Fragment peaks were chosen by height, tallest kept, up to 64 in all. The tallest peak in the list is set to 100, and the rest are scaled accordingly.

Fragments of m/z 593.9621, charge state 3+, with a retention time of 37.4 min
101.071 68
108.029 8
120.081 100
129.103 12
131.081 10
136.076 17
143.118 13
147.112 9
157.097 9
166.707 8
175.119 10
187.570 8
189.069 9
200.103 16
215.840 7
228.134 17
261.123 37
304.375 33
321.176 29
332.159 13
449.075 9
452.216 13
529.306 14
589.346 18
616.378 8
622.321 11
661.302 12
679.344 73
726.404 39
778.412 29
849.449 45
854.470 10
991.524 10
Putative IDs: {"ASQMTAAQAAAVGAVMSSK": "98%"}
Molecular formula: C72H126N22O26S2
Calculated mass: 1778.8655 Da
Intensity explained: 47%
Cleavages seen: 9 of 18
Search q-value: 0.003
Protein match: RRM domain-containing protein (PCOR1329_LOCUS7124, A0ABN9Q2D4)
Protein positions: 28-46
Observed mass: 1778.864 Da
Marked peaks: 147.112 y1, 321.176 y3, 452.216 y4, 622.321 y6, 679.344 y7, 778.412 y8, 849.449 y9, 991.524 y11, 661.302 b7, 129.103 y1-H2O, 131.081 a2, 228.134 internal AVG, 101.071 immonium Q

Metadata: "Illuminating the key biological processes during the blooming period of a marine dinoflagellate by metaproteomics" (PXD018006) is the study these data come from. The analysed material came from Prorocentrum donghaiense. The sample: material: cells (field phytoplankton); setting: coastal sea, dinoflagellate bloom area; extract: tryptic peptides, high-pH reversed-phase fraction. The proteins underwent trypsin digestion. MS instrument: Q Exactive HF | fragmentation: HCD.